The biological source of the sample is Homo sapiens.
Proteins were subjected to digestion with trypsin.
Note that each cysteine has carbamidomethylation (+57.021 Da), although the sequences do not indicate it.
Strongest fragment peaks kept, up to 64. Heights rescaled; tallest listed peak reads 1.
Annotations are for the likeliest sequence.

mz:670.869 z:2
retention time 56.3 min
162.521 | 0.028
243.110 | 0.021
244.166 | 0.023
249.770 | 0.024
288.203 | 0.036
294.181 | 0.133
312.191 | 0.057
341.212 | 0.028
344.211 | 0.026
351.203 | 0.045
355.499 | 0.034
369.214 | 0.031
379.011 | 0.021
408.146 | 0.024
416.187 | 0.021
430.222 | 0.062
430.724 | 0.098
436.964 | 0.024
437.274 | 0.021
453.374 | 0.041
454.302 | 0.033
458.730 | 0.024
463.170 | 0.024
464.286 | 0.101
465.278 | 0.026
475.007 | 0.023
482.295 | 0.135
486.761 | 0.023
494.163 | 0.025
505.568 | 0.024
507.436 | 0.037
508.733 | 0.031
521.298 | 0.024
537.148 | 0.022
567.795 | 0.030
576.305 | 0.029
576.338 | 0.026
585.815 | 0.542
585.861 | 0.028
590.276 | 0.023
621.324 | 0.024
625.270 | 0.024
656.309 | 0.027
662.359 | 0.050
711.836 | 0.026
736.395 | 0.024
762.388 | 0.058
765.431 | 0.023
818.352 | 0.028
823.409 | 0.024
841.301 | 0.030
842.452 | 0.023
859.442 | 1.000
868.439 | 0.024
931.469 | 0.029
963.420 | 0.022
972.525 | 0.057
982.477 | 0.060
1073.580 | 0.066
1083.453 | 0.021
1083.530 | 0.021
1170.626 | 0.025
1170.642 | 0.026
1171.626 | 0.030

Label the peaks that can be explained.
859.442 (y_8) | 585.815 (y_11(2+)) | 482.295 (b_5) | 294.181 (IPT-18 internal) | 464.286 (b_5-18) | 1073.580 (y_10) | 430.222 (y_8(2+)) | 762.388 (y_7) | 972.525 (y_9) | 312.191 (IPT internal) | 662.359 (p-17(2+)) | 351.203 (b_4-18) | 288.203 (y_2) | 454.302 (a_5) | 369.214 (b_4) | 1171.626 (y_11 13C) | 576.305 (y_6) | 1170.626 (y_11) | 765.431 (b_7) | 486.761 (y_9(2+))

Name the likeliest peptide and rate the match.
GIPTLPWSGSGLR - 99%

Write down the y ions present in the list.
y2, y6, y7, y8, y9, y10 and y11.